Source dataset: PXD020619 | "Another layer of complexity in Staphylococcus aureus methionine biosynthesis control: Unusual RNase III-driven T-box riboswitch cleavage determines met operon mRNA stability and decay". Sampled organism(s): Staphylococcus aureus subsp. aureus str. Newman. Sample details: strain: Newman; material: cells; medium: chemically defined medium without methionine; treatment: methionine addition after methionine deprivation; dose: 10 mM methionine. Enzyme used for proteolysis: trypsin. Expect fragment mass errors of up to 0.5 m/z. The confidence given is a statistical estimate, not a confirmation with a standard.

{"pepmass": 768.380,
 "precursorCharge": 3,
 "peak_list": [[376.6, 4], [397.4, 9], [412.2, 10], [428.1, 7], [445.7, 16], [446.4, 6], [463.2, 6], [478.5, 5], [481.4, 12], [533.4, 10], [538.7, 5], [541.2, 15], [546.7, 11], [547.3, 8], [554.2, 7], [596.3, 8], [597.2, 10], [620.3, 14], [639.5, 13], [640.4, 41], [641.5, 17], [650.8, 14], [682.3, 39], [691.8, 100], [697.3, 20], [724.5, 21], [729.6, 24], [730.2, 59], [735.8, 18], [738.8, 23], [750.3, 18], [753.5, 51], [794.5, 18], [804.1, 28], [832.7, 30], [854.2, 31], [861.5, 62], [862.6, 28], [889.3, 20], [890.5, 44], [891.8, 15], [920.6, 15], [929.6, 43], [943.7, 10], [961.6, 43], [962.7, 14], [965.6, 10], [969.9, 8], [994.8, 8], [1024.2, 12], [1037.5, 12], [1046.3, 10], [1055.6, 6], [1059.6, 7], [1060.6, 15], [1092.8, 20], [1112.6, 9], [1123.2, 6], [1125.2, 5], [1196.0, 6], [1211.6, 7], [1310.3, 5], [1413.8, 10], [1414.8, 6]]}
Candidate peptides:
1. DDSQK[Label:13C(6)15N(2)]DMLGNVMAHLVENIR[Label:13C(6)15N(4)]: 99%
Modifications: a heavy SILAC label on K5 and a heavy SILAC label on R20
Calculated mass: 2302.1165 Da
Intensity explained: 67%
Cleavages seen: 15 of 19
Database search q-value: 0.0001
Precursor neutral mass: 2302.118 Da
Residues whose order the peaks leave open: S3-Q4, G9-N10, N18-R20
Assigned peaks:
691.8: y18+++
861.5: y15++
730.2: y19+++
753.5: y6
890.5: y7
929.6: y16++
961.6: y8
640.4: y5
682.3: y12++
832.7: b15++
804.1: y14++
729.6: y13-H2O++
738.8: y13++
697.3: b6
1092.8: y9
641.5: y5 13C
920.6: y16-H2O++
541.2: y4
962.7: y8 13C
620.3: y16+++
1037.5: y18++
481.4: y8++
1413.8: b13
412.2: y3
1112.6: b10
596.3: y10++
554.2: a5
428.1: b4-H2O
1211.6: b11
1414.8: b13 13C